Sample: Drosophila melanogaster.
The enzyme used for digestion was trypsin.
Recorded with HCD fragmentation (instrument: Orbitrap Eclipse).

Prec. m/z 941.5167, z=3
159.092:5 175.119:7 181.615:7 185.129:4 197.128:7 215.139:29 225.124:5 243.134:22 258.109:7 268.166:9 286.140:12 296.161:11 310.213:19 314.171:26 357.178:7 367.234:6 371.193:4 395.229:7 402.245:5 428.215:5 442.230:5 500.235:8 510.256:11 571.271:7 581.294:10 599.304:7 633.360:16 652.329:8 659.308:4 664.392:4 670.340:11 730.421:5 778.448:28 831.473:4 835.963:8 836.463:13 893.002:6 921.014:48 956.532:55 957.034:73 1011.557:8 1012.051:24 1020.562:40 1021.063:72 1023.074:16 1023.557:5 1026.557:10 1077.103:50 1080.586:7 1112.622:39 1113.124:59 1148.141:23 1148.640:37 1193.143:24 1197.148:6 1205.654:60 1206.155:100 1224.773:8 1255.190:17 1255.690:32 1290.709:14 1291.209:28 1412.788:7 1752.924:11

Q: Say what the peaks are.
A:
y1 175.119
int LA 185.129
a2 215.139
b2-H2O 225.124
b2 243.134
int EQ 258.109
int AVD 286.140
b3-H2O 296.161
b3 314.171
int VEQ 357.178
int EQI 371.193
b4-H2O 395.229
y3 402.245
b5-H2O 510.256
b6-H2O 581.294
b6 599.304
b7-H2O 652.329
y11++ 664.392
b7 670.340
y6 730.421
y13++ 778.448
y14++ 835.963
y14++ isotope 836.463
y16++ 921.014
y17++ 956.532
y17++ isotope 957.034
y18-H2O++ 1011.557
y18-NH3++ 1012.051
y18++ 1020.562
y18++ isotope 1021.063
y19++ 1077.103
y20++ 1112.622
y20++ isotope 1113.124
y21++ 1148.141
y21++ isotope 1148.640
y22-NH3++ 1197.148
y22++ 1205.654
y22++ isotope 1206.155
y23++ 1255.190
y23++ isotope 1255.690
y24++ 1290.709
y24++ isotope 1291.209

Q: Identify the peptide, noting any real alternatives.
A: {"ELAVDAALQAGLDVEQITRVTVQNIR": "99%"}

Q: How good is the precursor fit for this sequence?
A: Computed m/z 941.5172, giving -0.5 ppm error.

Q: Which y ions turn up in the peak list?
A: y1, y3, y6, y11, y13, y14, y16, y17, y18, y19, y20, y21, y22, y23 and y24.

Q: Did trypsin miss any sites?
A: Cleavage was missed after R19, for a total of 1.